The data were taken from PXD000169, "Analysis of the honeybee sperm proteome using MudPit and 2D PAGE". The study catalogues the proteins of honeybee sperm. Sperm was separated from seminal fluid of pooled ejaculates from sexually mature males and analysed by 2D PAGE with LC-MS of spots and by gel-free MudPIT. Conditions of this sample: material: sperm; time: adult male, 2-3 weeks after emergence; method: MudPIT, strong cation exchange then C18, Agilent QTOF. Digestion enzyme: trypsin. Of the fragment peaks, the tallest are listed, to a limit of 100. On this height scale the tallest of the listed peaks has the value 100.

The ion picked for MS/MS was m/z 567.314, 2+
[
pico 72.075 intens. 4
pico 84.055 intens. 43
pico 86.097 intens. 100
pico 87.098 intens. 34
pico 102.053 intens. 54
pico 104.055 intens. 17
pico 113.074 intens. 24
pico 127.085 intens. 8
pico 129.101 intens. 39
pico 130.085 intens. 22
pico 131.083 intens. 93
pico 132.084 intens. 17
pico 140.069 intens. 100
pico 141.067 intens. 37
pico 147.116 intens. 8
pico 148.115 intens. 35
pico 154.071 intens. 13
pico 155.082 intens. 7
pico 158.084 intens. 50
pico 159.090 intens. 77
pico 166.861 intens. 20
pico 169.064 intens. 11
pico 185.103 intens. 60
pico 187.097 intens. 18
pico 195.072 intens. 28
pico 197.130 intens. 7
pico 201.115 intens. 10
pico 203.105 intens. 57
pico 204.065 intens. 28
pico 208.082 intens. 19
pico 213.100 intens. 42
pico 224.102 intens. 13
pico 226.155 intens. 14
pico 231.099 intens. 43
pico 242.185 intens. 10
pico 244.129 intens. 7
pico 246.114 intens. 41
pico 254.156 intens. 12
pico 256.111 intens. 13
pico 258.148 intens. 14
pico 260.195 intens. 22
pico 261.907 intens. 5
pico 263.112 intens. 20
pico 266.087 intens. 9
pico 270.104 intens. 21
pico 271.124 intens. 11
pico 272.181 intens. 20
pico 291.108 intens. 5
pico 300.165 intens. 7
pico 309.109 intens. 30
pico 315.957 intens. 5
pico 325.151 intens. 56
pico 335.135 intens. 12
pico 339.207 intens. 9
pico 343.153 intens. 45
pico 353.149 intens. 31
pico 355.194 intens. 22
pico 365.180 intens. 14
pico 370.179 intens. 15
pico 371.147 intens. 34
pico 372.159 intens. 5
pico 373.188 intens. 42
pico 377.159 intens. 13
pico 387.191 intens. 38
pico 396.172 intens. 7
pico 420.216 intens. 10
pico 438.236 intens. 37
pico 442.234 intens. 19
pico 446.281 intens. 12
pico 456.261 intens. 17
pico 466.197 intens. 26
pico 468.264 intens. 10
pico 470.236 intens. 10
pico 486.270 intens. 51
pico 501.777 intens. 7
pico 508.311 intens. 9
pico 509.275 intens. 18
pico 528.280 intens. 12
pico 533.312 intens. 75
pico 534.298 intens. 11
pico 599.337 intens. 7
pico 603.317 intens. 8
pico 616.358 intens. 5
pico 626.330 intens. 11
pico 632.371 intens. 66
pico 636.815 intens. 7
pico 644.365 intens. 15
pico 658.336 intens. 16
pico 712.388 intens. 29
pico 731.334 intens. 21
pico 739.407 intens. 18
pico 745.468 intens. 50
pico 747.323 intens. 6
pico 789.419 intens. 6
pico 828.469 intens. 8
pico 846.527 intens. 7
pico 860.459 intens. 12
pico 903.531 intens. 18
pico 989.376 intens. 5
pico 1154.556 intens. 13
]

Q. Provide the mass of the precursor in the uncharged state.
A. Neutral mass = 2 × (m/z − 1.00728) = 1132.613 Da.

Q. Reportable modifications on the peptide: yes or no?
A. No modification to report.

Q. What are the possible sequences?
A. ETGTIVSWLK - near certain, 99%

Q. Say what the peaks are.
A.
mz,ion
147.116,y1
260.195,y2
446.281,y3
533.312,y4
632.371,y5
745.468,y6
846.527,y7
903.531,y8
231.099,b2
129.101,y1-H2O
130.085,y1-NH3
242.185,y2-H2O
270.104,b3-H2O
371.147,b4-H2O
102.053,a1
203.105,a2
373.188,int VSW
486.270,int IVSW
86.097,imm. L/I
159.090,imm. W

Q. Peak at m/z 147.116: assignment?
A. The ion observed at m/z 147.116 is y1. It represents the last residue (K), charge 1+.

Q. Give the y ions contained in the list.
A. y1, y2, y3, y4, y5, y6, y7 and y8.

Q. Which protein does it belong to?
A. Acetyltransferase component of pyruvate dehydrogenase complex (LOC100576646, A0A7M7MQF4), residues 81 to 90.